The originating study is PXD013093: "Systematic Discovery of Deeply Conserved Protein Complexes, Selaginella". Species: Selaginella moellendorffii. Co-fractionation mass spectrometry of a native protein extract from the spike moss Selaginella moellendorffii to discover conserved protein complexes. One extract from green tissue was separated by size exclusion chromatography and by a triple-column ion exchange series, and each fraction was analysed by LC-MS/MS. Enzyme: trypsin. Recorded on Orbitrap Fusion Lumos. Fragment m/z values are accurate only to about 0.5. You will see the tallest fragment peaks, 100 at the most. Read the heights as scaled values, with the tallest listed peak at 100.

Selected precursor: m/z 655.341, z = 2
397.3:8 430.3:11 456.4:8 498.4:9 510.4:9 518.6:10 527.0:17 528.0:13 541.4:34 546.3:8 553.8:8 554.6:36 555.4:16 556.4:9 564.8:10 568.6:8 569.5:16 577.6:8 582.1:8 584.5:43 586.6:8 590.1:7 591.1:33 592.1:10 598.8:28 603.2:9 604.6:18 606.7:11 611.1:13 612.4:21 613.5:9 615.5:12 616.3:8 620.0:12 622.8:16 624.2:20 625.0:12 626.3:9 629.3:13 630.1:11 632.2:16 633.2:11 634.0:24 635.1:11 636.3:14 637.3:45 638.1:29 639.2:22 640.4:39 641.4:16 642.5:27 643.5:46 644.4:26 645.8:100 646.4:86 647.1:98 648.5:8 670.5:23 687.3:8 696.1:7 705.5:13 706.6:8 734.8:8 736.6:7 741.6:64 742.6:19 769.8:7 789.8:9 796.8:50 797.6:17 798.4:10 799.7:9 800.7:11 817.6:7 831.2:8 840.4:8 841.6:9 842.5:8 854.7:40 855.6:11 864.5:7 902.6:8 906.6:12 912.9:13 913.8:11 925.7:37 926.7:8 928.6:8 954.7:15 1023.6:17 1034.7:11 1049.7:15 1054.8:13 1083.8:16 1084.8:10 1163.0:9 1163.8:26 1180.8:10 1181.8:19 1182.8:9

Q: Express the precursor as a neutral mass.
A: With 1.00728 as the proton mass, (m/z − 1.00728) × 2 = 1308.667 Da.

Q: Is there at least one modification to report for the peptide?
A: No.

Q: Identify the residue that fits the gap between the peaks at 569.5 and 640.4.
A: Spacing 70.9 -> alanine (A), residue mass 71.0.

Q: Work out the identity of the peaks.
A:
mz,ion
541.4,y4
670.5,y5
741.6,y6
854.7,y7
925.7,y8
1054.8,y9
584.5,y10 2+
620.0,y11 2+
456.4,b5
569.5,b6
640.4,b7
769.8,b8
906.6,b9
1034.7,b10
1163.8,b11
646.4,precursor-H2O 2+
641.4,b7 iso1
742.6,y6 iso1
855.6,y7 iso1
926.7,y8 iso1

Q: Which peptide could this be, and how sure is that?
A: AALEALAEHQEK - very strong

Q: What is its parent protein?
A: Ribonuclease (SELMODRAFT_114794, D8SE51), residues 904 to 915.